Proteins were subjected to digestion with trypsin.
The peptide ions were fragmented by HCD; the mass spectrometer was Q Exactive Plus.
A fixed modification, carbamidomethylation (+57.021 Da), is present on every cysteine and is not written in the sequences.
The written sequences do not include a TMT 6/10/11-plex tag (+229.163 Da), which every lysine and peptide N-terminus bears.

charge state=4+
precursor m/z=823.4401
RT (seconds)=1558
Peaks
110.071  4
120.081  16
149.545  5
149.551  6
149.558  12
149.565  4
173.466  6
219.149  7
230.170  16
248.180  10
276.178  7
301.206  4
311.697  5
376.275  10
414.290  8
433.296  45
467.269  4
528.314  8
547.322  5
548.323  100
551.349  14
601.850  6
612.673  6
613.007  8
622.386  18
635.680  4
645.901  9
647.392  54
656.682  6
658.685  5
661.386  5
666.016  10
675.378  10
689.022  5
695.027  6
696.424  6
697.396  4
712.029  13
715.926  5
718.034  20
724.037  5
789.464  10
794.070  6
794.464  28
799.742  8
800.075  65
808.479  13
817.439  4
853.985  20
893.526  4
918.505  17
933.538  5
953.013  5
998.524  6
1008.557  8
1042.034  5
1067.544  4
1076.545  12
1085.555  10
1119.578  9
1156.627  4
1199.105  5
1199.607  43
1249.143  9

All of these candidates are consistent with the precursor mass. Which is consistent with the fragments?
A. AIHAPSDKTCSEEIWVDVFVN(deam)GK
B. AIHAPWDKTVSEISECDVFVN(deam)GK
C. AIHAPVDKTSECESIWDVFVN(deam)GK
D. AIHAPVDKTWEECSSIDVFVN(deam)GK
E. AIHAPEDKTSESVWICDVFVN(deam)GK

It's D: AIHAPVDKTWEECSSIDVFVN(deam)GK.

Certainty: 99%
Labelled peaks: 376.275 y(1); 433.296 y(2); 548.323 y(3); 647.392 y(4); 794.464 y(5); 893.526 y(6); 1008.557 y(7); 301.206 b(1); 414.290 b(2); 551.349 b(3); 276.178 b(3)²⁺; 622.386 b(4); 311.697 b(4)²⁺; 933.538 b(7); 467.269 b(7)²⁺; 645.901 b(8)²⁺; 696.424 b(9)²⁺; 789.464 b(10)²⁺; 853.985 b(11)²⁺; 918.505 b(12)²⁺; 612.673 b(12)³⁺; 998.524 b(13)²⁺; 666.016 b(13)³⁺; 1042.034 b(14)²⁺; 695.027 b(14)³⁺; 1085.555 b(15)²⁺; 724.037 b(15)³⁺; 1199.607 b(17)²⁺; 800.075 b(17)³⁺; 1249.143 b(18)²⁺; 1076.545 b(15)-H2O²⁺; 110.071 H immonium; 120.081 F immonium; 230.170 whole tag; 613.007 b(12)³⁺+i